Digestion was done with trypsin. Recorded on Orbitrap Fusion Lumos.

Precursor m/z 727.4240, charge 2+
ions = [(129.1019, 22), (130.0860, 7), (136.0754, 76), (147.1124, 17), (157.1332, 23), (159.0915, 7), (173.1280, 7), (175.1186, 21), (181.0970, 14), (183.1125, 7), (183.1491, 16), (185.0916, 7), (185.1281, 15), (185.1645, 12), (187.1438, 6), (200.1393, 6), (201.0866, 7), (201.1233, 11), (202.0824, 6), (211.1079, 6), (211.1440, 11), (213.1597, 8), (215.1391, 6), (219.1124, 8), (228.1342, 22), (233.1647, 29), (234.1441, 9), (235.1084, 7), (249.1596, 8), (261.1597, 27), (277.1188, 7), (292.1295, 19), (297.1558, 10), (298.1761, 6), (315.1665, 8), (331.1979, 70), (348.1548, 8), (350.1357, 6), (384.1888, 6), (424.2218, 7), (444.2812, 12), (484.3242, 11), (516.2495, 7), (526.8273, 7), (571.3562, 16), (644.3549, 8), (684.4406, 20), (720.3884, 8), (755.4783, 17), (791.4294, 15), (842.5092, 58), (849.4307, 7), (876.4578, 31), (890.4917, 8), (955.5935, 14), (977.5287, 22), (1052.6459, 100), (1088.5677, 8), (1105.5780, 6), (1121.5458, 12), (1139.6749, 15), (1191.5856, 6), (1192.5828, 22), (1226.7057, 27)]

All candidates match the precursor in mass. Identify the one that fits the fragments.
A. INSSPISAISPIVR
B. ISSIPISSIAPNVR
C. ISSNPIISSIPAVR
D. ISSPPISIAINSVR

It is A, INSSPISAISPIVR.

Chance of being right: 0.99
Labelled peaks: 175.1186 = y1, 200.1393 = a2, 211.1079 = b2-NH3, 228.1342 = b2, 297.1558 = b3-H2O, 298.1761 = int. SPI, 315.1665 = b3, 384.1888 = b4-H2O, 484.3242 = y4, 526.8273 = y10++, 571.3562 = y5, 684.4406 = y6, 755.4783 = y7, 842.5092 = y8, 955.5935 = y9, 1052.6459 = y10, 1139.6749 = y11, 1226.7057 = y12